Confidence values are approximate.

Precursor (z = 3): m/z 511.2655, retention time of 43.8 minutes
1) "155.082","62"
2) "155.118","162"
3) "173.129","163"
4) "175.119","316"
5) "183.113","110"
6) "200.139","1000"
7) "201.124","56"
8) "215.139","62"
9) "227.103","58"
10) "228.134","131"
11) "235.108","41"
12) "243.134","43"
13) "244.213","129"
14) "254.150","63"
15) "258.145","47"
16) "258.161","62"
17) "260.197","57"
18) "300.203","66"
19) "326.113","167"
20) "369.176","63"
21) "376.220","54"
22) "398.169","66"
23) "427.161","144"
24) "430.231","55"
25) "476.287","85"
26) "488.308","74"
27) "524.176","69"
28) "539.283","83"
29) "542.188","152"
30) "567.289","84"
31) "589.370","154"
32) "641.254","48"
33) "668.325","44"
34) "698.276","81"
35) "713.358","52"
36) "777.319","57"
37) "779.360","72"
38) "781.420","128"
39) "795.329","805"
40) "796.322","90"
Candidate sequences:
#1 KLAYLM[+15.9949]QEYTQK, high, 90%
Modifications: oxidation on M6 | Molecular formula: C69H110N16O21S | Theoretical neutral mass: 1530.7752 Da | Precursor error: -0.4 ppm | Bonds covered: 5 of 11 | Protein's organism: Entamoeba histolytica | Observed mass: 1530.775 Da
Annotation: {"y2-NH3": 258.145, "y3": 376.220, "b4": 476.287, "y4": 539.283, "b5": 589.370, "y5": 668.325, "y6-NH3": 779.360}

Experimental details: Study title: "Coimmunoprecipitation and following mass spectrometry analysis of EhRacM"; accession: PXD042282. The sample was taken from Entamoeba histolytica HM-1:IMSS. The sample: strain: HM-1:IMSS; material: trophozoites; genotype: HA-EhRacM overexpression; treatment: DSP crosslinking; medium: BIS medium; extract: anti-HA co-immunoprecipitation eluate. Protein cleavage by trypsin. The peptides were measured on Orbitrap Fusion Lumos.